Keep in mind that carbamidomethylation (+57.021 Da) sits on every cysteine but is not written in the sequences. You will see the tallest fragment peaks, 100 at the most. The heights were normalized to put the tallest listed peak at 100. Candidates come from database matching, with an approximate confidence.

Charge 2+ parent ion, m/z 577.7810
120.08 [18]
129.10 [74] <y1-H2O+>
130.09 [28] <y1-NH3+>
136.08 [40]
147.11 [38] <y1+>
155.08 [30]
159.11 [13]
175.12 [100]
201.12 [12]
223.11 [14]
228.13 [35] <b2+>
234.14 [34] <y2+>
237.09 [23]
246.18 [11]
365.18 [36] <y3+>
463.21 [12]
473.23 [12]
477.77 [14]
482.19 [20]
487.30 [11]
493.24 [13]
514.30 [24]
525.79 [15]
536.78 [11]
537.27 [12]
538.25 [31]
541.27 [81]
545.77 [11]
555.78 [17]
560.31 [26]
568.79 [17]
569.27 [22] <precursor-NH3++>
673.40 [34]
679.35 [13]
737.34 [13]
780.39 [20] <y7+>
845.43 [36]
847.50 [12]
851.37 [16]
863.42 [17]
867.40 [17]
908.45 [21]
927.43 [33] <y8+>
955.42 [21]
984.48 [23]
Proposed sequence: LNM[Oxidation]TNTVMSK, 0.99
Modifications: oxidation on M3
Chemical formula: C46H83N13O17S2
Monoisotopic mass: 1153.5471 Da
Matched intensity: 28%
Cleavages seen: 5 of 9
Protein's organism: Caenorhabditis elegans
Order not shown by the fragments: L1-N2, T4-V7

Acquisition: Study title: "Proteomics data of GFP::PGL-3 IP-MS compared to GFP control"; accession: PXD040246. The sample was sourced from Caenorhabditis elegans. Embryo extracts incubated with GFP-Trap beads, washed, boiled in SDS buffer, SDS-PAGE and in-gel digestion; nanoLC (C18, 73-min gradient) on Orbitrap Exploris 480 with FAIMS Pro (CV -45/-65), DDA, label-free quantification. Conditions of this sample: material: embryos; treatment: heat stress (26 °C); extract: GFP-Trap immunoprecipitation. Proteolytic enzyme: trypsin. These are HCD spectra acquired on Orbitrap Exploris 480.